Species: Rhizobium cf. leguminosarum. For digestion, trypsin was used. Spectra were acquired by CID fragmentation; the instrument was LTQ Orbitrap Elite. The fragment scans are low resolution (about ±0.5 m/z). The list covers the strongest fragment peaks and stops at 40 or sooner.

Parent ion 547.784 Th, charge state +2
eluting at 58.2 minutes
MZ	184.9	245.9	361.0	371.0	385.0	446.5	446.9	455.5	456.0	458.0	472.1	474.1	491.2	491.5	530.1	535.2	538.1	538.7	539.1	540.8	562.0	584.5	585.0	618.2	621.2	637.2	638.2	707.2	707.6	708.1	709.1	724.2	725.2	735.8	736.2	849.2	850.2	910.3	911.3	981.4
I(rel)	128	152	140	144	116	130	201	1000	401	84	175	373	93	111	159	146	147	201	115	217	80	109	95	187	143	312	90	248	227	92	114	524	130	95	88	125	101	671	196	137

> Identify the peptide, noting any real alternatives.
IAWSYIDAR
Reliability: confident, 99%
Close rivals: nothing close

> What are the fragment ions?
y7 2+ (455.5), y7 (910.3), y6 (724.2), y4 (474.1), y5 (637.2), y6-NH3 (707.2), parent-H2O 2+ (538.7), y7 M+1 (911.3), y2 (245.9), b3 (371.0), b5 (621.2), y3 (361.0), y8 (981.4), y6 M+1 (725.2), b2 (184.9), b7 (849.2), y8 2+ (491.2), y5 M+1 (638.2), b4 (458.0)

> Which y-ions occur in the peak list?
y2, y3, y4, y5, y6, y7 and y8.

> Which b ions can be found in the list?
b2, b3, b4, b5 and b7.